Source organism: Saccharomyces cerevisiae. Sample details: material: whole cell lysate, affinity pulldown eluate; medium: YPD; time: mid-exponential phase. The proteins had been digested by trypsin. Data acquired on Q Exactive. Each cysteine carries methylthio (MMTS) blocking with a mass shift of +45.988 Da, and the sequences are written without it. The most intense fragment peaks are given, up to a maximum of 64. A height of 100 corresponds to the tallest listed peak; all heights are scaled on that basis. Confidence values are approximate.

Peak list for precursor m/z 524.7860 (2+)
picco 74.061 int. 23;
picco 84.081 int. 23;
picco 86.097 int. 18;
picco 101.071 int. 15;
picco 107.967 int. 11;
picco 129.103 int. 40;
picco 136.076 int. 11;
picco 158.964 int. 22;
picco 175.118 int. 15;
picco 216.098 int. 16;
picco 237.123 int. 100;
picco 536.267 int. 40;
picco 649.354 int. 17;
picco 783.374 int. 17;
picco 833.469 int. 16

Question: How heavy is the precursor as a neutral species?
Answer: From (m/z − 1.00728) × 2 we get 1047.557 Da.

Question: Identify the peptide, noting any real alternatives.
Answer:
1. QSAIISHHR (0.99)

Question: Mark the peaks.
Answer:
536.27 → y4
86.10 → immonium L/I
649.35 → y5
216.10 → b2
833.47 → y7
175.12 → y1
101.07 → a1

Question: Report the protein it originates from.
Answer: DNA-directed RNA polymerase I subunit RPA190 (RPA190, P10964), residues 1447 to 1455.